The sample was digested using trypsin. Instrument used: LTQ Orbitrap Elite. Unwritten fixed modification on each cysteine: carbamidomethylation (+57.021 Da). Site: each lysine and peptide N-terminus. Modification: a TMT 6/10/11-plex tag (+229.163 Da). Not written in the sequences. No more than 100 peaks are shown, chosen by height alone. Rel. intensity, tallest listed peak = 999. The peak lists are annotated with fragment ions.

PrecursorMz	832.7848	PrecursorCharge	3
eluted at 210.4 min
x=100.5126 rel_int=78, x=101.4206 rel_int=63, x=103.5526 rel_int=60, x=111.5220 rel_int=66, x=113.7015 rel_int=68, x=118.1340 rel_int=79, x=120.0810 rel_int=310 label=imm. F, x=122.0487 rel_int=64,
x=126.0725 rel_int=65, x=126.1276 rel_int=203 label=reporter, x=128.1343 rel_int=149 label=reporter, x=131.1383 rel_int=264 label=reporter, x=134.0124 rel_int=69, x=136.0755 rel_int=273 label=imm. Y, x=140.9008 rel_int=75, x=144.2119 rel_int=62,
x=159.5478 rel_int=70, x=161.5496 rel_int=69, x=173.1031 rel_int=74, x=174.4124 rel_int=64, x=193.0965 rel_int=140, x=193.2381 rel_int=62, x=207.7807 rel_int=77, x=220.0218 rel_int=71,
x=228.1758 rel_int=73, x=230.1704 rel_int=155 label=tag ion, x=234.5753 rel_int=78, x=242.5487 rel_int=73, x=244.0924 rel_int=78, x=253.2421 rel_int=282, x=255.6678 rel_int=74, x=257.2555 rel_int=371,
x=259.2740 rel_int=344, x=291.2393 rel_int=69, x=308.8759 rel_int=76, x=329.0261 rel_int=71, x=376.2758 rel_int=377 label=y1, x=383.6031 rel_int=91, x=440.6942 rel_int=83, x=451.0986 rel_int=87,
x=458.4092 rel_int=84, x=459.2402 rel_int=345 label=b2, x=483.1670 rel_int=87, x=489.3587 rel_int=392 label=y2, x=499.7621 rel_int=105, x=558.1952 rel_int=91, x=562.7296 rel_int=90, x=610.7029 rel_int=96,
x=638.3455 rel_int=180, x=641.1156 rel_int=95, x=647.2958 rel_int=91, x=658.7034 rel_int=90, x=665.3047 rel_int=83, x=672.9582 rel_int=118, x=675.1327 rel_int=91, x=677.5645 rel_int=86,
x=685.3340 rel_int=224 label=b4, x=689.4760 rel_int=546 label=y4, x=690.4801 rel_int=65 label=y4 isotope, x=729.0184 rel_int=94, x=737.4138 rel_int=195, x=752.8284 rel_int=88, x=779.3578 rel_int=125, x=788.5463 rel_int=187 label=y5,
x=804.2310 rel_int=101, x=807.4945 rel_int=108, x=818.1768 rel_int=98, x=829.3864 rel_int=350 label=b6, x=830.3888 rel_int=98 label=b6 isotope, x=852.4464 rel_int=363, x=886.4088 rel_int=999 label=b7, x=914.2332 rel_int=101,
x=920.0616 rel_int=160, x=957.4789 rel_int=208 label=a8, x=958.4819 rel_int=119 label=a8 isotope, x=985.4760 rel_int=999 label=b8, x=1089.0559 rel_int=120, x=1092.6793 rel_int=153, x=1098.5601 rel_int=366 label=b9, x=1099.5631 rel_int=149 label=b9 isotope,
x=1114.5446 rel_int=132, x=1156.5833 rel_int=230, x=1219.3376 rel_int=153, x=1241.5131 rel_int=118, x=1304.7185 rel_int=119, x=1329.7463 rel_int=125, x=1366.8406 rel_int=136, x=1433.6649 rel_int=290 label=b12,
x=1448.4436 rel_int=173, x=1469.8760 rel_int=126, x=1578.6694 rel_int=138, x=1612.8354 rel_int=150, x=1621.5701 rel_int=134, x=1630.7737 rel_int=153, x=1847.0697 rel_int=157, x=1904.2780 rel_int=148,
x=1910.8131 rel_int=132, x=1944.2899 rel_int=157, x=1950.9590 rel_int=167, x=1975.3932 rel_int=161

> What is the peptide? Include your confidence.
NDPEGSGVLGYDQFVSLLK - secure, 99%

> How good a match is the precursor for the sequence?
The theoretical value, m/z 832.7844, yields a relative error of +0.5 ppm.